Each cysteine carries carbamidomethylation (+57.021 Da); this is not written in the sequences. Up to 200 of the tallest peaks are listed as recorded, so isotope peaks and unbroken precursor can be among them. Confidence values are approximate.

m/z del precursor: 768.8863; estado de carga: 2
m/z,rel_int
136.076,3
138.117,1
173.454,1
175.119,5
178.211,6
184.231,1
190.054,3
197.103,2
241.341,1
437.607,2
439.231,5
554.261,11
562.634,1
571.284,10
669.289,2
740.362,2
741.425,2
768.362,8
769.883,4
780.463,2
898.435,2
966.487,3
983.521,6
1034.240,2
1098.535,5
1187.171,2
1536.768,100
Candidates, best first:
  GRLEDVVVN[Deamidated]DTYR - 0.99
Mods: deamidation on N9 | Formula: C65H105N19O24 | Calculated monoisotopic mass: 1535.7580 Da | Mass error: +0.0 ppm | Share of listed intensity explained: 80% | Bond coverage: 6 of 12 | Observed mass: 1535.758 Da | Order taken from the database: R2-D5, T11-Y12
Fragment assignments: 175.119: y1; 439.231: y3; 554.261: y4; 669.289: y5; 966.487: y8; 740.362: y12 2+; 571.284: b5; 983.521: b9; 1098.535: b10; 197.103: b2-NH3; 1536.768: p; 136.076: Imm-Y

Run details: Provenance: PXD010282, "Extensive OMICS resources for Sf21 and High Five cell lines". Organisms in this study: Spodoptera frugiperda and Trichoplusia ni. The peptides come from proteins digested with trypsin. Where isotope peaks gave a fragment's charge, it was converted to its singly charged m/z.